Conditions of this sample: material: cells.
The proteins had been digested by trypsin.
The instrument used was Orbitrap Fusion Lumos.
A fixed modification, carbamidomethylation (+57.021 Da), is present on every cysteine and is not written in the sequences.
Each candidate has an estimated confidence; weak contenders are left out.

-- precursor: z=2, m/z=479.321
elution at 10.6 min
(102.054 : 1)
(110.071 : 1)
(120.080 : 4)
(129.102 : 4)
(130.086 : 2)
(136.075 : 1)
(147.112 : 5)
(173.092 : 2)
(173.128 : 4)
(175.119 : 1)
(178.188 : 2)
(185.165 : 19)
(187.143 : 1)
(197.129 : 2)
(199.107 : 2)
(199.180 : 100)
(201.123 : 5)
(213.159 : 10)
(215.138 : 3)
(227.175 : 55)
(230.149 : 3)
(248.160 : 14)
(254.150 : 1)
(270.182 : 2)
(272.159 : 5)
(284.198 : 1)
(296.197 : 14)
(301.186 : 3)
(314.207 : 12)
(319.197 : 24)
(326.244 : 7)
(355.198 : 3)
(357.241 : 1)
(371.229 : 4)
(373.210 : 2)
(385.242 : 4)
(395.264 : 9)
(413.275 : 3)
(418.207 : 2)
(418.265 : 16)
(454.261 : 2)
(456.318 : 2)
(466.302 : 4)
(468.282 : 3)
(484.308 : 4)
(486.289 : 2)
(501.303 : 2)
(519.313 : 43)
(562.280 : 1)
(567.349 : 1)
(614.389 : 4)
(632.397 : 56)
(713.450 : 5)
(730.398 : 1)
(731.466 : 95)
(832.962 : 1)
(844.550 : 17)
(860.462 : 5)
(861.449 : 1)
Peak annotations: 147.112 (y1), 248.160 (y2), 319.197 (y3), 418.265 (y4), 519.313 (y5), 632.397 (y6), 731.466 (y7), 844.550 (y8), 227.175 (b2), 326.244 (b3), 129.102 (y1-H2O), 130.086 (y1-NH3), 230.149 (y2-H2O), 301.186 (y3-H2O), 201.123 (y4-NH3²⁺), 501.303 (y5-H2O), 614.389 (y6-H2O), 713.450 (y7-H2O), 199.180 (a2), 173.092 (int. AT), 185.165 (int. LV-CO), 187.143 (int. IT-CO), 197.129 (int. IT-H2O), 213.159 (int. LV), 215.138 (int. IT), 254.150 (int. TVA-H2O), 272.159 (int. TVA), 296.197 (int. VIT-H2O), 314.207 (int. VIT), 373.210 (int. TVAT), 385.242 (int. ITVA), 413.275 (int. VITV)
Candidate sequences: {"LLVITVATK": "50%", "LLVLTVATK": "50%"}
Precursor neutral mass: 956.627 Da